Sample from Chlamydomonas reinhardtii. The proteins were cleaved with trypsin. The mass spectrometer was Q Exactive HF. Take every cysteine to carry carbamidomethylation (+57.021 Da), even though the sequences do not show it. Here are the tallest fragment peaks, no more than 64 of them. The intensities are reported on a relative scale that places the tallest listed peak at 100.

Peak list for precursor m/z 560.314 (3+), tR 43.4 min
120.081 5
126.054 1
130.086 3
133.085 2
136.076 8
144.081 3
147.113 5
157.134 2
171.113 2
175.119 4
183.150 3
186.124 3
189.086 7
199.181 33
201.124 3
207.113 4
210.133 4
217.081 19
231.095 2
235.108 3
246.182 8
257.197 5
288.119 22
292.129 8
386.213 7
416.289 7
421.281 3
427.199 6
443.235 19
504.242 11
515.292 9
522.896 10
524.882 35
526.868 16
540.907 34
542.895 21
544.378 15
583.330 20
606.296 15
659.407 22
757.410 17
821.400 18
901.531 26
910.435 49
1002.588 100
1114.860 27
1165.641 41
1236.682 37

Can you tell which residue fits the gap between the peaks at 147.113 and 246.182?
Here the gap is 99.069, a match for valine (V) with its residue mass of 99.068.

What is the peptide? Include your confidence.
LISEAYTEIDKAVVK
Estimated probability: 99%

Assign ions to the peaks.
147.113: y1, 246.182: y2, 416.289: y4, 544.378: y5, 659.407: y6, 901.531: y8, 1002.588: y9, 1165.641: y10, 583.330: y10++, 1236.682: y11, 130.086: y1-NH3, 199.181: a2, 171.113: AV internal, 189.086: SE-CO internal, 201.124: IS internal, 207.113: AY-CO internal, 217.081: SE internal, 231.095: TE internal, 235.108: AY internal, 288.119: SEA internal, 136.076: immonium Y

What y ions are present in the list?
y1, y2, y4, y5, y6, y8, y9, y10 and y11.

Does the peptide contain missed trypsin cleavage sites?
1 found, after K11.